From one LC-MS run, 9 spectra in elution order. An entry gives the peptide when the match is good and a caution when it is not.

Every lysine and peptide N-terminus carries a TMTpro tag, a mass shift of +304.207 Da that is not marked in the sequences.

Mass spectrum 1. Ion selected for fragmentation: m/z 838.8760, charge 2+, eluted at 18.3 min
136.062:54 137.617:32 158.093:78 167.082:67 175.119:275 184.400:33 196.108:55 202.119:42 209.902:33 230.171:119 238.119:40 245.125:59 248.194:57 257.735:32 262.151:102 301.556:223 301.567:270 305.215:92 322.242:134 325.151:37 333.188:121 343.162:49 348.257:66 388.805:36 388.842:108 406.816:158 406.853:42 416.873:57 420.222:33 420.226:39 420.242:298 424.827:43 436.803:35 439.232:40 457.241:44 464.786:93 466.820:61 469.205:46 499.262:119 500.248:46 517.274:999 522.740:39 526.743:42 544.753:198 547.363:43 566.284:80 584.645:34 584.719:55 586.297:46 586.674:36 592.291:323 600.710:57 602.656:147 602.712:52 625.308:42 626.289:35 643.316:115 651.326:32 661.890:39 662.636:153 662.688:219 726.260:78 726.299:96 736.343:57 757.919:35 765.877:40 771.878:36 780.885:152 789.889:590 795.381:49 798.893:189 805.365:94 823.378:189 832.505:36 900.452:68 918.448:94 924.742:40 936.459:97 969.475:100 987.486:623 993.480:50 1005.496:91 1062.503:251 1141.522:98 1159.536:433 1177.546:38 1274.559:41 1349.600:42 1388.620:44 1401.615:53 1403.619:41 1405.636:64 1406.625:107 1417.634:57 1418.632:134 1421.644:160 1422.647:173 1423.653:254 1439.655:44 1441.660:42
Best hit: DGDSGSLGS[+79.9663]PSASR
Probability correct: 99%
Ion assignments:
517.274 → y(5)
987.486 → y(11)-H3PO4
789.889 → parent-H3PO4++
592.291 → b(3)
420.242 → b(1)
175.119 → y(1)
1062.503 → b(9)-H3PO4
823.378 → b(6)
333.188 → y(3)
499.262 → y(5)-H2O
643.316 → y(7)-H3PO4
262.151 → y(2)
936.459 → b(7)
805.365 → b(6)-H2O
918.448 → b(7)-H2O
305.215 → cleaved tag
158.093 → y(1)-NH3
900.452 → y(10)-H3PO4
245.125 → y(2)-NH3
736.343 → b(5)
993.480 → b(8)
343.162 → internal-PSAS
795.381 → a(6)
500.248 → y(5)-NH3
586.297 → y(6)-H3PO4
420.222 → y(4)

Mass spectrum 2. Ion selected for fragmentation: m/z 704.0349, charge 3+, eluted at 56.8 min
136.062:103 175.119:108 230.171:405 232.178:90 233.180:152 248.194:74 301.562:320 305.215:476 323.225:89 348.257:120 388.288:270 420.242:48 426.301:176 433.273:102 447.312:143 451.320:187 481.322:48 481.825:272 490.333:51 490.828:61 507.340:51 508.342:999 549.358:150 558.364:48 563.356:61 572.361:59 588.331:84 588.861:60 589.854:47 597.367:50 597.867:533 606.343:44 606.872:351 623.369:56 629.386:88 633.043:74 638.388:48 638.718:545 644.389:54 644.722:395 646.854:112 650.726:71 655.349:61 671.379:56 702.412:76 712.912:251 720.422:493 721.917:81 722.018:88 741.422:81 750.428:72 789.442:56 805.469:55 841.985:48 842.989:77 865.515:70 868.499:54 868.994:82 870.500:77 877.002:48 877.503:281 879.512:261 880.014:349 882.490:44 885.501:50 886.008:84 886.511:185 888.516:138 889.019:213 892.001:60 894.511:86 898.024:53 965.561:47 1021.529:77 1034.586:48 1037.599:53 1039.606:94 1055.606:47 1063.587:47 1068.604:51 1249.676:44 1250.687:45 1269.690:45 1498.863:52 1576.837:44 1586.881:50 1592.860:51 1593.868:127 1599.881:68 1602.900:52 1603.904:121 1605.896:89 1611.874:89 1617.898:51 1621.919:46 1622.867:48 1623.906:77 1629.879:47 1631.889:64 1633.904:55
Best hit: KRS[+79.9663]YS[+79.9663]PDGK
Probability correct: 95%
Ion assignments:
508.342 → y(2)
720.422 → y(4)
305.215 → cleaved tag
481.825 → b(3)-H3PO4++
451.320 → y(1)
447.312 → b(2)++
646.854 → b(5)-H3PO4++
702.412 → y(4)-H2O
563.356 → b(4)-H3PO4++
789.442 → y(5)-H3PO4
671.379 → parent-H3PO4+++
623.369 → y(3)
490.333 → y(2)-H2O
606.343 → y(3)-NH3

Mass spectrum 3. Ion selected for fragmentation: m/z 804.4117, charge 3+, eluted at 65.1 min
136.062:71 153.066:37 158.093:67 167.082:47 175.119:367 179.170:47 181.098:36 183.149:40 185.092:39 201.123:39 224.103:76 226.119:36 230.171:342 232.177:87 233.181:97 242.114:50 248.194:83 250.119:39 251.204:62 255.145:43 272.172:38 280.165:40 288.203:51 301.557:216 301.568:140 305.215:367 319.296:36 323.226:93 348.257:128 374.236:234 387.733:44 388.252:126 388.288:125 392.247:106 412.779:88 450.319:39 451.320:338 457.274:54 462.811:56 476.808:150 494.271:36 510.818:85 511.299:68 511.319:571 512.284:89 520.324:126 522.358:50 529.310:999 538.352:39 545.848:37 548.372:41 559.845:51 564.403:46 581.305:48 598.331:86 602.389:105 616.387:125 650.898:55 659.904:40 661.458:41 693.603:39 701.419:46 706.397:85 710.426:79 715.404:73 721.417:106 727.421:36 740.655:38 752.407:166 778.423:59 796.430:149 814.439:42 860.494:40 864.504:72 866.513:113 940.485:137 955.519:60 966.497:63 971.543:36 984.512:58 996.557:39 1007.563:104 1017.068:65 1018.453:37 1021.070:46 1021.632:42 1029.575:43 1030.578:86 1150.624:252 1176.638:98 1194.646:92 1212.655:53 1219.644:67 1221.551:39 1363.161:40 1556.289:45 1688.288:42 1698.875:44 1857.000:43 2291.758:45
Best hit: SKQS[+79.9663]PISTPTS[+79.9663]PGSLR
Probability correct: 90%
Ion assignments:
529.310 → y(5)
511.319 → b(4)-H3PO4++
175.119 → y(1)
305.215 → cleaved tag
476.808 → b(3)++
796.430 → y(8)-H3PO4
616.387 → b(6)-H3PO4++
392.247 → b(1)
1194.646 → y(12)-H3PO4
512.284 → y(5)-NH3
412.779 → b(2)++
598.331 → y(6)-H3PO4
710.426 → b(8)-H3PO4++
224.103 → internal-PGS-H2O
511.299 → y(5)-H2O
158.093 → y(1)-NH3
984.512 → y(10)-H3PO4
559.845 → b(5)-H3PO4++
288.203 → y(2)
242.114 → internal-PGS
1021.632 → b(4)-H3PO4
659.904 → b(7)-H3PO4++

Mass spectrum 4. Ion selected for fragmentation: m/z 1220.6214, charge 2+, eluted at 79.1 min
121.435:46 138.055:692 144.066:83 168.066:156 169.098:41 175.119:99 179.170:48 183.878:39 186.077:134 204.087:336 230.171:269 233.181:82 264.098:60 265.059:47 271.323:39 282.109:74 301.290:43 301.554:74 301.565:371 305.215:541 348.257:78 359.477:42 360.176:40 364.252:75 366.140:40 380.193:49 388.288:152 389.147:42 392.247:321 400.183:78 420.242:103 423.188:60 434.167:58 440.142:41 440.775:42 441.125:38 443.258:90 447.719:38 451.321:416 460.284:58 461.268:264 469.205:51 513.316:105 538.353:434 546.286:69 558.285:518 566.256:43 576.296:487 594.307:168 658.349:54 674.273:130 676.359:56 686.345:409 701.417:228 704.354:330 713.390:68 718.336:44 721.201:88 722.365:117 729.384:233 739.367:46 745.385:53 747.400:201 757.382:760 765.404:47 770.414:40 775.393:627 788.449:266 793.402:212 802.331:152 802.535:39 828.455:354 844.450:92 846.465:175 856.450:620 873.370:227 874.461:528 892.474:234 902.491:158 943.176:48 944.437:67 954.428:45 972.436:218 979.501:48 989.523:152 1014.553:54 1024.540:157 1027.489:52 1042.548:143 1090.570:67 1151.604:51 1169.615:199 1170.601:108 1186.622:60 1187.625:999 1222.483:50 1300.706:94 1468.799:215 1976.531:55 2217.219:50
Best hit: SS[+79.9663]DQAVPAIPTSNSYSK
Probability correct: 98%
Ion assignments:
1187.625 → y(8)
775.393 → b(5)-H3PO4
305.215 → cleaved tag
874.461 → b(6)-H3PO4
576.296 → b(3)-H3PO4
538.353 → y(2)
451.321 → y(1)
704.354 → b(4)-H3PO4
392.247 → b(1)
788.449 → y(4)
461.268 → b(2)-H3PO4
701.417 → y(3)
873.370 → b(5)
972.436 → b(6)
1468.799 → y(11)
1169.615 → y(8)-H2O
902.491 → y(5)
802.331 → b(4)
989.523 → y(6)
1042.548 → b(8)-H3PO4
674.273 → b(3)
1170.601 → y(8)-NH3
1300.706 → y(9)
400.183 → internal-PTSN
364.252 → a(1)
944.437 → a(6)
1090.570 → y(7)
954.428 → b(6)-H2O
169.098 → internal-PA

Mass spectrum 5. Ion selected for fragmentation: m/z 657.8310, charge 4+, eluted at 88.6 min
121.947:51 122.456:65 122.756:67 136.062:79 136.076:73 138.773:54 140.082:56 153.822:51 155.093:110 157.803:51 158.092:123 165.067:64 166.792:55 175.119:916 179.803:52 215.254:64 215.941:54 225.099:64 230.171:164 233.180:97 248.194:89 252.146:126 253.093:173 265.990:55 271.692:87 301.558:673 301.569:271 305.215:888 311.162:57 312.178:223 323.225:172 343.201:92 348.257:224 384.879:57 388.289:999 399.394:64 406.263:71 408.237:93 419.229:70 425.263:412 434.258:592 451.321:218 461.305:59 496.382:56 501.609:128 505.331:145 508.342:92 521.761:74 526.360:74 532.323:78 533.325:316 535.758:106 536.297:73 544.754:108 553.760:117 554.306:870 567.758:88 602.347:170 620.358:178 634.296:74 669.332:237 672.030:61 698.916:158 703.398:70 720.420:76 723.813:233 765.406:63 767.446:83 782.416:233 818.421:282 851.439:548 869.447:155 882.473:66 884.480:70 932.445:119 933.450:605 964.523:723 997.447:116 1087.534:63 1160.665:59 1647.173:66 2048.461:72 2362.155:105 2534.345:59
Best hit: EVSM[+15.9949]DDHKLS[+79.9663]LDELHR
Probability correct: 99%
Ion assignments:
175.119 → y(1)
305.215 → cleaved tag
554.306 → y(4)
964.523 → y(8)-H3PO4
933.450 → b(6)-CH4SO
434.258 → b(1)
851.439 → y(7)-H3PO4
425.263 → y(3)
533.325 → b(2)
818.421 → b(5)-CH4SO
669.332 → y(5)
782.416 → y(6)
312.178 → y(2)
620.358 → b(3)
253.093 → internal-DH
602.347 → b(3)-H2O
698.916 → y(9)-H3PO4++
505.331 → a(2)
158.092 → y(1)-NH3
997.447 → b(6)
408.237 → y(3)-NH3
567.758 → b(7)++
767.446 → y(10)-H3PO4++
536.297 → y(4)-H2O
406.263 → a(1)
703.398 → b(4)-CH4SO
882.473 → y(12)-H3PO4++
225.099 → internal-DH-CO

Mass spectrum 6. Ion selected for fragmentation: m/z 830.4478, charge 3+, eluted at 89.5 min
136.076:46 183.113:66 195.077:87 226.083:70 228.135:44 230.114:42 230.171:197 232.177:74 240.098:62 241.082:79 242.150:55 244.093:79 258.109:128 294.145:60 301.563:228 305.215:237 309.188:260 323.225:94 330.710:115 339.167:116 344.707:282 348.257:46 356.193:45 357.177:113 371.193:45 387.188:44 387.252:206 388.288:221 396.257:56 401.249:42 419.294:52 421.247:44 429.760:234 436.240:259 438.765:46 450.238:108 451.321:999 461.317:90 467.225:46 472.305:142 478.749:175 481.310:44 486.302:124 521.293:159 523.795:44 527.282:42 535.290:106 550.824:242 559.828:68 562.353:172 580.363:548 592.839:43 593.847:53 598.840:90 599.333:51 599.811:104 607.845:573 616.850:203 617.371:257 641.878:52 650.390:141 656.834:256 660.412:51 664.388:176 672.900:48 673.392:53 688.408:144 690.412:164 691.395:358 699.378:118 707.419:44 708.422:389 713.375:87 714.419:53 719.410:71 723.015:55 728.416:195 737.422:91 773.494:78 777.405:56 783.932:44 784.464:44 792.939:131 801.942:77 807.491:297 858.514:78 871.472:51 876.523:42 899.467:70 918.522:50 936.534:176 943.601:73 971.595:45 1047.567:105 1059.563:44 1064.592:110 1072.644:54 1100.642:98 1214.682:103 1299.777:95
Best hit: RSS[+79.9663]AIGIENIQEVQEK
Probability correct: 75%
Next best: RS[+79.9663]SAIGIENIQEVQEK 25%
Same sequence; the site is what is uncertain.
Ion assignments, assuming the first:
451.321 → y(1)
607.845 → b(9)-H3PO4++
580.363 → y(2)
708.422 → y(3)
691.395 → y(3)-NH3
807.491 → y(4)
344.707 → b(4)-H3PO4++
309.188 → b(3)-H3PO4++
617.371 → b(3)-H3PO4
656.834 → b(9)++
550.824 → b(8)-H3PO4++
305.215 → cleaved tag
429.760 → b(6)-H3PO4++
728.416 → b(11)-H3PO4++
936.534 → y(5)
664.388 → b(10)-H3PO4++
478.749 → b(6)++
562.353 → y(2)-H2O
690.412 → y(3)-H2O
688.408 → b(4)-H3PO4
792.939 → b(12)-H3PO4++
258.109 → internal-QE
486.302 → b(7)-H3PO4++
339.167 → internal-IEN-H2O
357.177 → internal-IEN
1064.592 → y(6)
450.238 → b(5)++
535.290 → b(7)++
1047.567 → y(6)-NH3
599.811 → b(8)++
1214.682 → b(9)-H3PO4
1100.642 → b(8)-H3PO4
461.317 → b(1)
713.375 → b(10)++
244.093 → internal-EN
858.514 → b(6)-H3PO4
226.083 → internal-EN-H2O
899.467 → b(5)
240.098 → internal-QE-H2O
777.405 → b(11)++
242.150 → internal-IQ
871.472 → a(5)
918.522 → y(5)-H2O
371.193 → internal-IQE
356.193 → internal-NIQ
971.595 → b(7)-H3PO4
228.135 → internal-NI
523.795 → y(6)-H2O++
401.249 → b(5)-H3PO4++
230.114 → internal-QE-CO

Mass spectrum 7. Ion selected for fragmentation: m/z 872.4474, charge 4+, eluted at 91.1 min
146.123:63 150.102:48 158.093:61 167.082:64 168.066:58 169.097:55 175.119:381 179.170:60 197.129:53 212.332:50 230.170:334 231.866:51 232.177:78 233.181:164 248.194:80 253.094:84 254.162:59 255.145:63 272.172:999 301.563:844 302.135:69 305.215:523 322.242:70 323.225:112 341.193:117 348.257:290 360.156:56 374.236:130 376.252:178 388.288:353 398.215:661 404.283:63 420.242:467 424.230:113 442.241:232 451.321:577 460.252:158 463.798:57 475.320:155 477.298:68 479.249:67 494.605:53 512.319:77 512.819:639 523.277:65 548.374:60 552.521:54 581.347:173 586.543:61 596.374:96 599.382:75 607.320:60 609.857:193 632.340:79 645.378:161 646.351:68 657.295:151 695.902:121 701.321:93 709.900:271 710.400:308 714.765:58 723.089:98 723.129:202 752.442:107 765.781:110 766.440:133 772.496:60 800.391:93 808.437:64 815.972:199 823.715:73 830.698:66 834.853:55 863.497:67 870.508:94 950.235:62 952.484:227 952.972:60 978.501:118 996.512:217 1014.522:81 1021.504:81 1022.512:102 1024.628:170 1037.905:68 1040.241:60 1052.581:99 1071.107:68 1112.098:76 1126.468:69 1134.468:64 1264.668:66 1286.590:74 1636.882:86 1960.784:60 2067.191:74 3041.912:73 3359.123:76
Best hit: AKTDHGAEIVYKS[+79.9663]PVVSGDTS[+79.9663]PR
Probability correct: 45%
Next best: AKTDHGAEIVYKS[+79.9663]PVVS[+79.9663]GDTSPR 20%; AKTDHGAEIVY[+79.9663]KSPVVSGDTS[+79.9663]PR 15%; AKTDHGAEIVY[+79.9663]KSPVVS[+79.9663]GDTSPR 5%; something unlisted 15%
Same sequence; the site is what is uncertain.
Ion assignments, assuming the first:
272.172 → y(2)
512.819 → b(4)++
305.215 → cleaved tag
175.119 → y(1)
710.400 → b(8)++ 13C
348.257 → a(1)
709.900 → b(8)++
442.241 → y(4)-H3PO4
996.512 → y(10)-H3PO4
815.972 → b(10)++
609.857 → b(6)++
376.252 → b(1)
581.347 → b(5)++
1024.628 → b(4)
645.378 → b(7)++
766.440 → b(9)++
341.193 → y(3)-H3PO4
800.391 → y(8)-H3PO4
701.321 → y(7)-H3PO4
255.145 → y(2)-NH3
158.093 → y(1)-NH3
254.162 → y(2)-H2O

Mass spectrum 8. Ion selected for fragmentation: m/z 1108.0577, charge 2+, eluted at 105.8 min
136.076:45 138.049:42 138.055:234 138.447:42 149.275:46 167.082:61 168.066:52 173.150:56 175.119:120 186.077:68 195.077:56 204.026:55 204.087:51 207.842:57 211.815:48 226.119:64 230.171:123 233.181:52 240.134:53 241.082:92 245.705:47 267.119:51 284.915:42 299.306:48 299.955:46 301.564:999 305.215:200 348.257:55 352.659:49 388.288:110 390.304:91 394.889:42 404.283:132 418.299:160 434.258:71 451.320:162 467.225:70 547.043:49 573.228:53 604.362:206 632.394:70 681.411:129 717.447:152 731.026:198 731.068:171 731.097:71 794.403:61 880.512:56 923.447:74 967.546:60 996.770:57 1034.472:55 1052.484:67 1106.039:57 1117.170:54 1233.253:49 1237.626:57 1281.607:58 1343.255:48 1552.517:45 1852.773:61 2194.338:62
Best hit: LGELYSVGES[+79.9663]DKET
Probability correct: 85%
Next best: something unlisted 15%
Ion assignments:
604.362 → b(3)
305.215 → cleaved tag
418.299 → b(1)
717.447 → b(4)
681.411 → y(3)
390.304 → a(1)
967.546 → b(6)
1237.626 → y(9)-H3PO4
880.512 → b(5)
136.076 → immonium Y

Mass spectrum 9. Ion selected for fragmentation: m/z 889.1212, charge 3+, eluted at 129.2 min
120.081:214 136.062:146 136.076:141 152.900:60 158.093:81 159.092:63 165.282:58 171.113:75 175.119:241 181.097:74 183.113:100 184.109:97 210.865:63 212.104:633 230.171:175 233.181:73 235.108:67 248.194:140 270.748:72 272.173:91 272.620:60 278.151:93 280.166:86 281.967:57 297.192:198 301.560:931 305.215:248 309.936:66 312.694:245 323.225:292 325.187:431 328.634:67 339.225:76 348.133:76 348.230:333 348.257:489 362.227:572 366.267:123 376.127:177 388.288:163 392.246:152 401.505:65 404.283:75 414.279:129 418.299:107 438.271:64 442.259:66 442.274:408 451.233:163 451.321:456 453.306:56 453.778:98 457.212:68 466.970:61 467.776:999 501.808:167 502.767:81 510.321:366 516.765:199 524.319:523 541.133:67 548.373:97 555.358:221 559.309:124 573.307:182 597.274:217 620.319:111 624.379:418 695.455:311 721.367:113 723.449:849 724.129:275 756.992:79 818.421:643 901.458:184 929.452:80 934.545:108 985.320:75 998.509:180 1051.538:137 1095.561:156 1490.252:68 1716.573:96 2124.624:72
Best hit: HLS[+79.9663]VPNIIITPPT[+79.9663]PTGMGLSR
Probability correct: 99%
Ion assignments:
467.776 → b(6)-H3PO4++
723.449 → b(4)-H3PO4
818.421 → y(8)
212.104 → internal-PN
362.227 → b(4)-H3PO4++
524.319 → b(7)-H3PO4++
325.187 → internal-PNI
624.379 → b(3)-H3PO4
442.274 → b(1)
305.215 → cleaved tag
312.694 → b(3)-H3PO4++
175.119 → y(1)
555.358 → b(2)
597.274 → y(11)++
516.765 → b(6)++
901.458 → y(9)-H3PO4
573.307 → b(7)++
998.509 → y(10)-H3PO4
376.127 → internal-PPT[+79.9663]
451.233 → y(9)-H3PO4++
1095.561 → y(11)-H3PO4
414.279 → a(1)
721.367 → y(7)
620.319 → y(6)
934.545 → b(6)-H3PO4
184.109 → internal-PN-CO
158.093 → y(1)-NH3
171.113 → internal-GL
438.271 → internal-PNII

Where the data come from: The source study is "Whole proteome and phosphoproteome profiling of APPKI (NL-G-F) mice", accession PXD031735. Sample organism: Mus musculus. Brain proteome and phosphoproteome of APP knock-in (NL-G-F) mice were profiled with TMT labelling and compared with wild type controls to understand molecular changes in amyloid pathology. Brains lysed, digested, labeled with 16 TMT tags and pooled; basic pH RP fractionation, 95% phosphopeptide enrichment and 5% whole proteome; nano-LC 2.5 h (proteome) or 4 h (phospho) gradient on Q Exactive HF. Proteins were proteolysed with trypsin. Recorded with HCD fragmentation (instrument: Q Exactive HF).